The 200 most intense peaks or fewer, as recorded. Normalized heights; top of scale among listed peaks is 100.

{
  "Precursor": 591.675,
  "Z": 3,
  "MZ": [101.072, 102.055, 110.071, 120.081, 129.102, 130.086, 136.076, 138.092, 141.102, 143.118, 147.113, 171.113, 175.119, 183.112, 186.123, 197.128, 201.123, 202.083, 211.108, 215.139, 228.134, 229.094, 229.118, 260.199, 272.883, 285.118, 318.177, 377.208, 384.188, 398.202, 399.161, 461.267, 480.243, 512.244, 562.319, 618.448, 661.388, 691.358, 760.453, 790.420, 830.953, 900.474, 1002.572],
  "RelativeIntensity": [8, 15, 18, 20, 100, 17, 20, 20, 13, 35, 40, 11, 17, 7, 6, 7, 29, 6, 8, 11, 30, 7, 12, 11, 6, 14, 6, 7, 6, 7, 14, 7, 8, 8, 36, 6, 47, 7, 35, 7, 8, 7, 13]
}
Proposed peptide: INNSTIKELVVTNSIK, probability 99%
Mods: none
Elemental formula: C77H137N21O26
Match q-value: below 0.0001
Source protein: Ribose-phosphate pyrophosphokinase (prs, P14193)
Taxon: Bacillus subtilis
Precursor neutral mass: 1772.003 Da
Ions assigned: y1 (147.113), y2 (260.199), y4 (461.267), y5 (562.319), y6 (661.388), y7 (760.453), y9 (1002.572), b2 (228.134), b8 (900.474), y1-H2O (129.102), y1-NH3 (130.086), b2-NH3 (211.108), b5-H2O (512.244), Imm-E (102.055)

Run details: This sample is of Bacillus subtilis subsp. subtilis str. 168 origin. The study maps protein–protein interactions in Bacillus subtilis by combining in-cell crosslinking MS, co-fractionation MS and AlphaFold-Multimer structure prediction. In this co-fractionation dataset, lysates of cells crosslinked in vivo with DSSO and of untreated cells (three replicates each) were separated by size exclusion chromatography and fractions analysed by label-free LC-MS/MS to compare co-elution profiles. Experimental condition: strain: 168. Proteins were subjected to digestion with trypsin. Data were collected on Q Exactive.